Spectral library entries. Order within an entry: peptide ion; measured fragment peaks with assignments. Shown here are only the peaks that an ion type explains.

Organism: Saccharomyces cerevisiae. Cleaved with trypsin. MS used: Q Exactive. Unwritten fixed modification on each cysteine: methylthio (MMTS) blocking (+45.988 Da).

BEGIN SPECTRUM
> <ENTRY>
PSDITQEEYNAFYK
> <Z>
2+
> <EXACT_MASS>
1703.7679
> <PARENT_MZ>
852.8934
| m/z | RelativeIntensity | label |
| ----- | ----- | ----- |
| 120.080 | 9 | imm. F |
| 129.102 | 19 | y1-H2O |
| 130.086 | 7 | y1-NH3 |
| 136.075 | 26 | imm. Y |
| 147.112 | 23 | y1 |
| 157.097 | 14 | a2 |
| 185.091 | 26 | b2 |
| 187.144 | 28 | int(IT-CO) |
| 215.138 | 6 | int(IT) |
| 272.124 | 9 | a3 |
| 282.108 | 19 | b3-H2O |
| 300.118 | 100 | b3 |
| 310.174 | 21 | y2 |
| 341.142 | 16 | int(TQE-H2O) |
| 359.154 | 15 | int(TQE) |
| 385.207 | 52 | a4 |
| 413.202 | 21 | b4 |
| 457.244 | 8 | y3 |
| 472.240 | 9 | int(ITQE) |
| 496.241 | 6 | b5-H2O |
| 514.249 | 9 | b5 |
| 528.283 | 14 | y4 |
| 642.308 | 13 | b6 |
| 805.384 | 18 | y6 |
| 934.428 | 20 | y7 |
| 1063.466 | 30 | b9 |
| 1174.507 | 15 | y9-NH3 |
| 1191.535 | 21 | y9 |
| 1292.578 | 59 | y10 |
| 1520.695 | 17 | y12 |
| 1607.736 | 7 | y13 |
END SPECTRUM
Confidence in the match: 0.99

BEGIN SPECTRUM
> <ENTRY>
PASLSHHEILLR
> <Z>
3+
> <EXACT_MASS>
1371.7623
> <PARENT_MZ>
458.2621
| m/z | RelativeIntensity | label |
| ----- | ----- | ----- |
| 102.055 | 19 | imm. E |
| 110.072 | 100 | imm. H |
| 141.102 | 67 | a2 |
| 158.093 | 7 | y1-NH3 |
| 169.097 | 33 | b2 |
| 175.119 | 56 | y1 |
| 256.128 | 11 | b3 |
| 271.176 | 9 | y2-NH3 |
| 288.203 | 10 | y2 |
| 390.740 | 41 | y6++ |
| 401.288 | 16 | y3 |
| 502.784 | 23 | y8++ |
| 514.371 | 37 | y4 |
| 559.332 | 12 | y9++ |
| 593.303 | 8 | b6 |
| 602.843 | 43 | y10++ |
| 629.358 | 13 | y11-H2O++ |
| 638.362 | 49 | y11++ |
| 643.413 | 84 | y5 |
| 780.472 | 81 | y6 |
| 917.529 | 19 | y7 |
| 1004.565 | 20 | y8 |
END SPECTRUM
Confidence in the match: 0.99

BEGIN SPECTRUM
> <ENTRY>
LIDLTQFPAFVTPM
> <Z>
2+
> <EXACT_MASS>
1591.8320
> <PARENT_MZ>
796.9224
| m/z | RelativeIntensity | label |
| ----- | ----- | ----- |
| 120.081 | 13 | imm. F |
| 150.058 | 2 | y1 |
| 169.097 | 4 | int(PA) |
| 171.113 | 2 | int(TP-CO) |
| 187.144 | 9 | int(LT-CO) |
| 199.107 | 4 | int(TP) |
| 199.180 | 7 | a2 |
| 201.123 | 5 | int(VT) |
| 215.139 | 6 | int(LT) |
| 227.175 | 3 | b2 |
| 229.118 | 5 | int(ID) |
| 230.113 | 3 | int(TQ) |
| 247.111 | 100 | y2 |
| 312.154 | 2 | int(DLT-H2O) |
| 316.164 | 8 | int(FPA) |
| 330.168 | 2 | int(DLT) |
| 342.202 | 9 | b3 |
| 348.157 | 11 | y3 |
| 377.181 | 2 | int(TQF) |
| 415.235 | 6 | int(PAFV) |
| 443.250 | 2 | int(IDLT) |
| 455.285 | 2 | b4 |
| 458.225 | 3 | int(DLTQ) |
| 490.266 | 2 | int(LTQF) |
| 516.282 | 6 | int(PAFVT) |
| 538.322 | 2 | b5-H2O |
| 556.337 | 2 | b5 |
| 684.391 | 2 | b6 |
| 831.460 | 6 | b7 |
| 891.443 | 4 | y8-H2O |
| 999.546 | 3 | b9 |
END SPECTRUM
Confidence in the match: 0.99

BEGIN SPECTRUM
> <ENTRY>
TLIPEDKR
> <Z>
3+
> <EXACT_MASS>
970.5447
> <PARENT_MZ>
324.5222
| m/z | RelativeIntensity | label |
| ----- | ----- | ----- |
| 70.066 | 63 | imm. P |
| 74.061 | 32 | a1 |
| 84.045 | 15 | imm. E-H2O |
| 84.081 | 18 | imm. K-NH3 |
| 86.097 | 100 | imm. L/I |
| 88.039 | 4 | imm. D |
| 102.055 | 2 | imm. E |
| 112.087 | 5 | imm. R-NH3 |
| 175.118 | 27 | y1 |
| 187.144 | 52 | a2 |
| 197.128 | 5 | b2-H2O |
| 199.107 | 4 | int(PE-CO) |
| 199.180 | 15 | int(LI-CO) |
| 215.139 | 9 | b2 |
| 227.102 | 4 | int(PE) |
| 227.175 | 2 | int(LI) |
| 303.213 | 28 | y2 |
| 322.671 | 48 | y5++ |
| 342.129 | 7 | int(PED) |
| 379.213 | 3 | y6++ |
| 418.240 | 7 | y3 |
| 547.283 | 10 | y4 |
| 644.335 | 33 | y5 |
END SPECTRUM
Confidence in the match: 0.99